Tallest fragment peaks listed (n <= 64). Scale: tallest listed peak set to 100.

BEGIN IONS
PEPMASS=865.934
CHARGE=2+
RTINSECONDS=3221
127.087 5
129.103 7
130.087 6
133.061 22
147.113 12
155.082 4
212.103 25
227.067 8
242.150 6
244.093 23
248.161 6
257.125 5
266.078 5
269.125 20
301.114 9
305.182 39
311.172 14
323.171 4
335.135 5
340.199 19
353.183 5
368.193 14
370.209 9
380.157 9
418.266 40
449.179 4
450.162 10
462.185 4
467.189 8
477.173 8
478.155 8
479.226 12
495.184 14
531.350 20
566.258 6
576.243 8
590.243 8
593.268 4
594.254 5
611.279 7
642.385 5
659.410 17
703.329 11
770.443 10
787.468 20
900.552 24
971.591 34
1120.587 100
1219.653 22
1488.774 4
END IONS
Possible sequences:
1. DQGPNVC(mmts)ALQQILGTK [almost certain]
Mods: methylthio (MMTS) blocking on C7; Formula: C72H123N21O24S2; Calculated mass: 1729.8491 Da; Matched intensity: 79%; Bond coverage: 13 of 15; Species: Mus musculus; Measured neutral mass: 1729.853 Da; Residues the ladder does not order: D1-Q2, P4-N5
Peaks accounted for: y10 = 1120.587 | y4 = 418.266 | y3 = 305.182 | y9 = 971.591 | int(PN) = 212.103 | y8 = 900.552 | b2 = 244.093 | y11 = 1219.653 | y7 = 787.468 | int(GPN) = 269.125 | y5 = 531.350 | y6 = 659.410 | int(PNV) = 311.172 | b5-NH3 = 495.184 | int(GPNV) = 368.193 | y1 = 147.113 | y7-NH3 = 770.443 | int(LQQ) = 370.209 | b4-H2O = 380.157 | b3 = 301.114 | b2-NH3 = 227.067 | y1-H2O = 129.103 | b6 = 611.279 | y2 = 248.161 | y1-NH3 = 130.087 | int(LQ) = 242.150 | int(GP-CO) = 127.087 | y6-NH3 = 642.385 | b6-NH3 = 594.254 | int(QQ) = 257.125 | int(GP) = 155.082 | int(C(mmts)ALQ) = 462.185 | b6-H2O = 593.268

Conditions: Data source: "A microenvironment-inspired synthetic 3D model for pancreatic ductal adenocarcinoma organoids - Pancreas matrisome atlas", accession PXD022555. The sample originates from Mus musculus. Conditions of this sample: strain: C57BL/6; material: pancreas; health: normal; extract: extracellular matrix proteins. Protein digestion was performed with trypsin. MS used: Q Exactive HF-X.